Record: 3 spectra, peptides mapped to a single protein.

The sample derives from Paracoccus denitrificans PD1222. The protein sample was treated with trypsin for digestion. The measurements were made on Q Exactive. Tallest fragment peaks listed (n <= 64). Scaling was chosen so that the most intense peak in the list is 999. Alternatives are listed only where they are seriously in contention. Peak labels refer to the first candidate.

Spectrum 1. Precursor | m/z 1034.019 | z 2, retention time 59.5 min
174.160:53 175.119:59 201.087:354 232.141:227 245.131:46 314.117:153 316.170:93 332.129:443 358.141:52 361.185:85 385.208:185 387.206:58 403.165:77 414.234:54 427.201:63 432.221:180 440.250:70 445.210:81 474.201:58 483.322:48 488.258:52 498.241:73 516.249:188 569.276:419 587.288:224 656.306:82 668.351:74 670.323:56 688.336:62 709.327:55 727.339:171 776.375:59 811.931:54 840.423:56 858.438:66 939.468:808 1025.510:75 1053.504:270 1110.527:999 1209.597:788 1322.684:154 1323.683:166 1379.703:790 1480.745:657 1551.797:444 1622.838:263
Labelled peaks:
- 175.119: y1 +R
- 232.141: y2 +G
- 361.185: y3 +E
- 432.221: y4 +A
- 569.276: y5 +H
- 668.351: y6 +V
- 939.468: y9 +PSS
- 1053.504: y10 +N
- 1110.527: y11 +G
- 1209.597: y12 +V
- 1322.684: y13 +I
- 1379.703: y14 +G
- 1480.745: y15 +T
- 1551.797: y16 +A
- 1622.838: y17 +A
- 201.087: b2 +EA
- 332.129: b3 +M
- 445.210: b4 +L
- 516.249: b5 +A
- 587.288: b6 +A
- 688.336: b7 +T
- 858.438: b9 +GI
- 314.117: b3-H2O
- 427.201: b4-H2O
- 498.241: b5-H2O
- 670.323: b7-H2O
- 727.339: b8-H2O
- 840.423: b9-H2O
- 488.258: a5
- 1025.510: parent-NH3++
- 245.131: int ML
- 316.170: int AML
- 387.206: int AMLA
- 1323.683: y13 iso1
Top candidate: EAMLAATGIVGNPSSVHAEGR
Reliability: 99%

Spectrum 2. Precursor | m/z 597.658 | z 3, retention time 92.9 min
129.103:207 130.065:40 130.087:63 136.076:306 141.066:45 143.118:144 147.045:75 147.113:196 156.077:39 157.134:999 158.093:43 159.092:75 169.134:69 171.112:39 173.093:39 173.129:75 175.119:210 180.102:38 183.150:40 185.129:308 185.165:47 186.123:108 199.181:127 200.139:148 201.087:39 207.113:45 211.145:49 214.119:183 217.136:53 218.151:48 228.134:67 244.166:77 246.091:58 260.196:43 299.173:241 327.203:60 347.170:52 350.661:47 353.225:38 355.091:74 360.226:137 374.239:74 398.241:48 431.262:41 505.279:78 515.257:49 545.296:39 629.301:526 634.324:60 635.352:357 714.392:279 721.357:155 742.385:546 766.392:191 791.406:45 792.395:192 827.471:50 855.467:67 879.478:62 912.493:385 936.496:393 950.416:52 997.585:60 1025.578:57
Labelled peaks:
- 147.113: y1 +K
- 218.151: y2 +A
- 360.226: y4 +AA
- 431.262: y5 +A
- 635.352: y7 +GF
- 766.392: y8 +M
- 879.478: y9 +I
- 936.496: y10 +G
- 515.257: b5
- 629.301: b6 +N
- 742.385: b7 +L
- 855.467: b8 +I
- 912.493: b9 +G
- 1025.578: b10 +I
- 129.103: y1-H2O
- 130.087: y1-NH3
- 200.139: y2-H2O
- 714.392: a7
- 827.471: a8
- 997.585: a10
- 214.119: int AAA
- 347.170: int GFAA
- 398.241: int NLIG
Top candidate: RAGTENLIGIMGFAAAAK
Reliability: 99%

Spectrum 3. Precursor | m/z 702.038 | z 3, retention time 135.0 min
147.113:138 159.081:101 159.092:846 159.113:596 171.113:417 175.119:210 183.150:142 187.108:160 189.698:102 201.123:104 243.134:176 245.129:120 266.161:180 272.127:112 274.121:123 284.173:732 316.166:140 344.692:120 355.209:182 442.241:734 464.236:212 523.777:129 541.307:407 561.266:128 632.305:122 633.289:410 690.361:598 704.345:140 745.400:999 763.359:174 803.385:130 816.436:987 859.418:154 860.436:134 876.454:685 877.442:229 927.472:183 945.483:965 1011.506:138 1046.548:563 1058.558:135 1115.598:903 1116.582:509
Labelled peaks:
- 147.113: y1 +K
- 284.173: y2 +H
- 355.209: y3 +A
- 442.241: y4 +S
- 541.307: y5 +V
- 344.692: y6++ +F
- 745.400: y7 +G
- 816.436: y8 +A
- 945.483: y9 +E
- 1058.558: y10 +I
- 1115.598: y11 +G
- 690.361: b6
- 876.454: b7 +W
- 1046.548: b9 +LG
- 266.161: y2-H2O
- 927.472: y9-H2O
- 464.236: y9-H2O++
- 859.418: b7-NH3
- 183.150: a2
- 159.113: int VS-CO
- 171.113: int LG
- 187.108: int VS
- 243.134: int IE
- 245.129: int PF
- 316.166: int PFA
- 763.359: int PFAFNW
- 159.092: imm. W
Top candidate: IPFAFNWLGIEAGFVSAHK
Reliability: 99%

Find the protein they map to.
Cysteine desulfurase (Pden_3963, A1B935).

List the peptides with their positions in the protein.
EAMLAATGIVGNPSSVHAEGR (20-40), IPFAFNWLGIEAGFVSAHK (148-166), RAGTENLIGIMGFAAAAK (198-215).

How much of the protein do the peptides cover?
That is 58 of 355 residues, so 16%.